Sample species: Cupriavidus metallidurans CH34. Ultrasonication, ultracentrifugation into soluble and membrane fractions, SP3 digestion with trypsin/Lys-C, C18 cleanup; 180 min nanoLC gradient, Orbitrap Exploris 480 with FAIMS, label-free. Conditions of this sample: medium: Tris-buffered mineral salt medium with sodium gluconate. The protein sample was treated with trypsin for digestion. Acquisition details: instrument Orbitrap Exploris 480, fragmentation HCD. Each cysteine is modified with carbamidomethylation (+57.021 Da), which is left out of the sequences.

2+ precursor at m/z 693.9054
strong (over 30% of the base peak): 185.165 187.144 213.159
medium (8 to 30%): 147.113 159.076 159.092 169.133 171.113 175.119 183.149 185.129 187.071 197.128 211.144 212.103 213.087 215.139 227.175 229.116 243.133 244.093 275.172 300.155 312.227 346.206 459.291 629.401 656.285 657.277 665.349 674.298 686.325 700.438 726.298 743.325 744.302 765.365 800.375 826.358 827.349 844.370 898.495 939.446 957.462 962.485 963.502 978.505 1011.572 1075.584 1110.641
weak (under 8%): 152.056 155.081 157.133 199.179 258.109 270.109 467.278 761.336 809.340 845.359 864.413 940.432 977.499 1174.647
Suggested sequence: VLVLDM[Oxidation]AGLLAGAK
Probability correct: 99%
Chemical formula: C62H111N15O18S; Precursor mass error: +0.7 ppm; Share of listed intensity explained: 34%; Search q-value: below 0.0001; Species: Cupriavidus metallidurans; Residues whose order the peaks leave open: V1-L2, D5-M6, G8-L9, G12-A13
Annotation:
mz,ion
147.11,y1
185.17,a2
213.16,b2
275.17,y3
312.23,b3
346.21,y4
459.29,y5
629.40,y7
700.44,y8
898.50,y10-CH4SO
962.49,y10
1075.58,y11
1174.65,y12